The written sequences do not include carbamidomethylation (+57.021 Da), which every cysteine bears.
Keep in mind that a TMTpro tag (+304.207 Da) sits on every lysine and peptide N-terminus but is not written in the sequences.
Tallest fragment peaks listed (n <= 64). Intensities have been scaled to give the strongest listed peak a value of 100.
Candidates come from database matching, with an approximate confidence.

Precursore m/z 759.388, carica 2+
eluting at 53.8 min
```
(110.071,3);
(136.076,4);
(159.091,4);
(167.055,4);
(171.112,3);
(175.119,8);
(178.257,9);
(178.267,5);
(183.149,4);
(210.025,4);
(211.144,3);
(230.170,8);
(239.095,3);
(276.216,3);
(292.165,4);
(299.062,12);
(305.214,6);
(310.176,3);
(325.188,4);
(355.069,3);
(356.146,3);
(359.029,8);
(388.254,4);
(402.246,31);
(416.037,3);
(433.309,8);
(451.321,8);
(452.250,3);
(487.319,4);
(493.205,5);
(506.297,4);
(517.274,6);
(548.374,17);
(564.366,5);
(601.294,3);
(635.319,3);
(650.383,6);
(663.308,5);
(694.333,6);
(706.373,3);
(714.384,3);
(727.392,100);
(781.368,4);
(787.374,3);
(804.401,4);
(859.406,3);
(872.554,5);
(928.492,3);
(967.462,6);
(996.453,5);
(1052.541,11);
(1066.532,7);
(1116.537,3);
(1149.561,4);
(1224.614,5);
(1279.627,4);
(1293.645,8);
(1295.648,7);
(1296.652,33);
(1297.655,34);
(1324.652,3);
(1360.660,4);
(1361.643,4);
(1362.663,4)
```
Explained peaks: y1 +R = 175.12 | y4 +VAG = 402.25 | y5 +D = 517.27 | y7 +WT = 804.40 | y8 +Y = 967.46 | y9 +V = 1066.53 | b1 +M[Oxidation] = 452.25 | b3 +VY = 714.38 | b6 +WTD = 1116.54 | y6-NH3 = 601.29 | y7-NH3 = 787.37 | b2-CH4SO = 487.32 | b3-CH4SO = 650.38 | b6-CH4SO = 1052.54 | parent-CH4SO 2+ = 727.39 | Y immonium = 136.08 | W immonium = 159.09 | tag ion = 305.21
Leading candidate: M[Oxidation]VYWTDVAGR [0.90]
PTMs: oxidation on M1; Backbone bonds with an ion: 6 of 9; Order not fixed by the main ion series: W4-T5, V7-G9

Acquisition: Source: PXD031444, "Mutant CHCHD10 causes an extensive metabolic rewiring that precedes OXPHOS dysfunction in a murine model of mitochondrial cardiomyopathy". The sample under study is from Mus musculus. Experimental condition: material: heart. Enzyme: trypsin. Mass spectrometer: Orbitrap Fusion Lumos. Fragmentation method: HCD.